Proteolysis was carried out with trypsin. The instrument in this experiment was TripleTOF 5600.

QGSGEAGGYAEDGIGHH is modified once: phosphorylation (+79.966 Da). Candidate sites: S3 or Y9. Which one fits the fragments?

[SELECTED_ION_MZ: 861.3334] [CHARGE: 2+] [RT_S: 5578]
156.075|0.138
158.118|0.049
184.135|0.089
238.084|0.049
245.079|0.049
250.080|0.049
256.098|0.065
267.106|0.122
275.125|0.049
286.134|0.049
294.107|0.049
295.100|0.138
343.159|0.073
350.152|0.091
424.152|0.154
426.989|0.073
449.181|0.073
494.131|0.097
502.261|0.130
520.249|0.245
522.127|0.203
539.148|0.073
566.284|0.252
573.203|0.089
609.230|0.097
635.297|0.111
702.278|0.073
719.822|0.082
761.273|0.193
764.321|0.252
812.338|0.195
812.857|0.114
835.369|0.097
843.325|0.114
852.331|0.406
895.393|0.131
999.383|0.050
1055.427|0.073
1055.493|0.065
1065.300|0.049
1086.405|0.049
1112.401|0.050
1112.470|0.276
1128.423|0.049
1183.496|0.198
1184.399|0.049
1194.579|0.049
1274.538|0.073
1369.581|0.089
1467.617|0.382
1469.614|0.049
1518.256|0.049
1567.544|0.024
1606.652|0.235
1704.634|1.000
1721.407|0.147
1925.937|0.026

The location is S3: QGS[Phospho]GEAGGYAEDGIGHH. y11 at 1112.470, y12 at 1183.496 and y14 at 1369.581 can be matched with the modification on S3, but not with it on Y9.

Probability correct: 0.99
Explained peaks:
| m/z | ion |
|---|---|
| 156.075 | y1 |
| 275.125 | y2-H2O |
| 343.159 | internal-DGIG |
| 350.152 | y3 |
| 522.127 | b5-NH3 |
| 539.148 | b5 |
| 635.297 | y6 |
| 764.321 | y7 |
| 812.338 | precursor-H3PO4^2 |
| 835.369 | y8 |
| 852.331 | precursor-H2O^2 |
| 1112.470 | y11 |
| 1183.496 | y12 |
| 1184.399 | b12-H2O |
| 1274.538 | b14-H3PO4 |
| 1369.581 | y14 |